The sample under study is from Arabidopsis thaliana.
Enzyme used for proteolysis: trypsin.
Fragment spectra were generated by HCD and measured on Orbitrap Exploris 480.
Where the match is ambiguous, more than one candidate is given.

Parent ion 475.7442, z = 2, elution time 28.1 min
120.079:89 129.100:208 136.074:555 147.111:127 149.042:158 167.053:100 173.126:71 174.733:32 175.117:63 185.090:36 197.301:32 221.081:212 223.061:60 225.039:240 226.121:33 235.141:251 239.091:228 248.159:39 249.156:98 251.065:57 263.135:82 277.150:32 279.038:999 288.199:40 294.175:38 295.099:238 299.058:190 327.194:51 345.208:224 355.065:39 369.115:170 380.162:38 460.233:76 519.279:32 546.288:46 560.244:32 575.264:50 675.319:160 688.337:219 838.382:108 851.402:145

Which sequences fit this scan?
VYLDDPTK - almost certain

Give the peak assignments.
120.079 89 none
129.100 208 y1-H2O
136.074 555 immonium Y
147.111 127 y1
149.042 158 none
167.053 100 none
173.126 71 none
174.733 32 none
175.117 63 none
185.090 36 none
197.301 32 none
221.081 212 none
223.061 60 none
225.039 240 none
226.121 33 none
235.141 251 a2
239.091 228 none
248.159 39 y2
249.156 98 none
251.065 57 none
263.135 82 b2
277.150 32 none
279.038 999 none
288.199 40 none
294.175 38 none
295.099 238 none
299.058 190 none
327.194 51 y3-H2O
345.208 224 y3
355.065 39 none
369.115 170 none
380.162 38 none
460.233 76 y4
519.279 32 none
546.288 46 none
560.244 32 none
575.264 50 y5
675.319 160 none
688.337 219 y6
838.382 108 none
851.402 145 y7

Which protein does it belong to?
(thale cress) hypothetical protein (AT9943_LOCUS7649, A0A7G2EBP1), residues 1491 to 1498; it is shared, with other genes numbering 5.

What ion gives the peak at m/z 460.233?
Assignment for m/z 460.233: y4, i.e. the last 4 residues (DPTK), charge 1+.